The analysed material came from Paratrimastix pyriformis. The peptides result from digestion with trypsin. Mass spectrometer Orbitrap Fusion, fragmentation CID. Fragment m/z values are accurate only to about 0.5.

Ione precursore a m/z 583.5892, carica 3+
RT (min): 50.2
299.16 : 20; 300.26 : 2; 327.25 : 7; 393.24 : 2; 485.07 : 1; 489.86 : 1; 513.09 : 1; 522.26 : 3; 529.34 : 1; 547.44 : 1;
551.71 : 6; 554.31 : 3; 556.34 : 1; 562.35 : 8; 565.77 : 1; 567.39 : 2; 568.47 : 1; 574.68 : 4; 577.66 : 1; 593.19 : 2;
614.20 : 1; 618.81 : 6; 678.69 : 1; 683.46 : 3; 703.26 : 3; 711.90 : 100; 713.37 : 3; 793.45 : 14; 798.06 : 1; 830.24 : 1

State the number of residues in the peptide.
Number of residues: 14.

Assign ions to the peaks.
[(393.24, "y3 +FAR"), (522.26, "y4 +E"), (554.31, "y9 2+"), (618.81, "y10 2+ +E"), (683.46, "y11 2+ +E"), (711.90, "y12 2+ +G"), (793.45, "y13 2+ +Y"), (327.25, "b2 +YY"), (299.16, "a2")]

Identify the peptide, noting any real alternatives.
YYGEEERNDAEFAR
P(correct): 0.99
Other candidates: -

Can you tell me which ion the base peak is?
Ion: y12 2+. m/z: 711.90. Corresponds to the last 12 residues (GEEERNDAEFAR), charge 2+.